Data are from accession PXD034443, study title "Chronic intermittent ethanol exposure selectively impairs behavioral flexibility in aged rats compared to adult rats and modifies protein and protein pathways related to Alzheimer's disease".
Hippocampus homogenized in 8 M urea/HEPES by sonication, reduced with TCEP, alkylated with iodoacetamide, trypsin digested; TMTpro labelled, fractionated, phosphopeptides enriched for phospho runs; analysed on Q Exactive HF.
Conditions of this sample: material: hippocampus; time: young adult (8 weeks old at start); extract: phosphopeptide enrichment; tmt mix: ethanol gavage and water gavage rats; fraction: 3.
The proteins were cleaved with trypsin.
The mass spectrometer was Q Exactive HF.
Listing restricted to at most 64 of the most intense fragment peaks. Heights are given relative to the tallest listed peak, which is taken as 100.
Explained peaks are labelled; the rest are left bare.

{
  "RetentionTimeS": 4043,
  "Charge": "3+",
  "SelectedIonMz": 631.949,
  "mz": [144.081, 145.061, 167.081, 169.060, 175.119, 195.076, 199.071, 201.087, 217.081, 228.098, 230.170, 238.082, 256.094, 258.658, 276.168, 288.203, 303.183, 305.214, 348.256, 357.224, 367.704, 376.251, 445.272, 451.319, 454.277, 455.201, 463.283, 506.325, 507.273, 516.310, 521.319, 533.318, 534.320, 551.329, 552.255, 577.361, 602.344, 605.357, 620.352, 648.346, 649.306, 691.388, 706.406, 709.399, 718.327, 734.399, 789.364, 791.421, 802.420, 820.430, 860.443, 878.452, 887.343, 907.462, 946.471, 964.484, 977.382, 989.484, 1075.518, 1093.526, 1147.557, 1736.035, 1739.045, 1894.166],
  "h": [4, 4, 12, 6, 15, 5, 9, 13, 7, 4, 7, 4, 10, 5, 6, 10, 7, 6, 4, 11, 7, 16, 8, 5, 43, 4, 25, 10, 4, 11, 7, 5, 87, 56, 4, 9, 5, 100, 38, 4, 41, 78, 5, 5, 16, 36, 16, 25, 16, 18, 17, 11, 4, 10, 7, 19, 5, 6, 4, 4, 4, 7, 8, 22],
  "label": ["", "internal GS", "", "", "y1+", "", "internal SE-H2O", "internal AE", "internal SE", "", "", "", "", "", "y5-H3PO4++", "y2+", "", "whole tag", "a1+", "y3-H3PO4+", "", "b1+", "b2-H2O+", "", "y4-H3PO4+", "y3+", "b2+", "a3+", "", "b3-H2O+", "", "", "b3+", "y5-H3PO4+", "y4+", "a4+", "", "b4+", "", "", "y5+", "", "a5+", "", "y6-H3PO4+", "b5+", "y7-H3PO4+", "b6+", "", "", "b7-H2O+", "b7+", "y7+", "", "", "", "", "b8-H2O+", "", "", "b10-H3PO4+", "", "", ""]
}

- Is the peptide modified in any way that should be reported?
  Yes, the peptide is modified: a TMTpro tag on the N-terminus, phosphorylation on S10 and phosphorylation on S13.

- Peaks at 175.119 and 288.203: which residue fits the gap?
  The step is 113.084; leucine or isoleucine (L/I) has residue mass 113.084 and matches it.

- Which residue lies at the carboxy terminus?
  Arginine, written R.

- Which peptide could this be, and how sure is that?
  [+304.2071]-ASAAEGSEAS[+79.9663]PPS[+79.9663]LR
Certainty: 0.99

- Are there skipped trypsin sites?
  None were missed.